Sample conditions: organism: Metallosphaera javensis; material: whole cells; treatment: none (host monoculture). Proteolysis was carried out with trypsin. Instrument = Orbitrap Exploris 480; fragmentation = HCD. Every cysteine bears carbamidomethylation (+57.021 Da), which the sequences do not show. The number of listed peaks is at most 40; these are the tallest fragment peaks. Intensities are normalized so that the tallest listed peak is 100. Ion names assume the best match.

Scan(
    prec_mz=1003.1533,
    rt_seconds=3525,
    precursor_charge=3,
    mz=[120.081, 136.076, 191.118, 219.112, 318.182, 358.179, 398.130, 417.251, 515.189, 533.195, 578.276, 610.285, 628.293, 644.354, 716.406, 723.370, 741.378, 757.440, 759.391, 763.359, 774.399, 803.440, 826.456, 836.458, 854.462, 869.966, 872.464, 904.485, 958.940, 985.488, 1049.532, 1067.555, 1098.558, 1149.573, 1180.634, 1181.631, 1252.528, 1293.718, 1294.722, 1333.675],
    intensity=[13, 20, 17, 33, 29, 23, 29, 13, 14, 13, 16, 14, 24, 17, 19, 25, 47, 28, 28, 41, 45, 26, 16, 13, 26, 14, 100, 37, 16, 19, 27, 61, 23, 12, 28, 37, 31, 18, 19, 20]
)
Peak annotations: 578.28: y4; 774.40: y6; 1049.53: y8; 1333.68: y11; 644.35: b5; 757.44: b6; 872.46: b7; 1098.56: b9; 854.46: b7-H2O; 628.29: int(PVHYM); 120.08: F immonium; 136.08: Y immonium
Peptide: RQPYVIDPETQESMGNIFQPVHYMK
Probability: 0.90
Modifications: none | Calculated mass: 3006.4368 Da | Cleavages seen: 8 of 24 | Measured neutral mass: 3006.438 Da | Order taken from the database: R1-V5, P8-E9, T10-M14, G15-I17, F18-Q19, P20-V21, H22-K25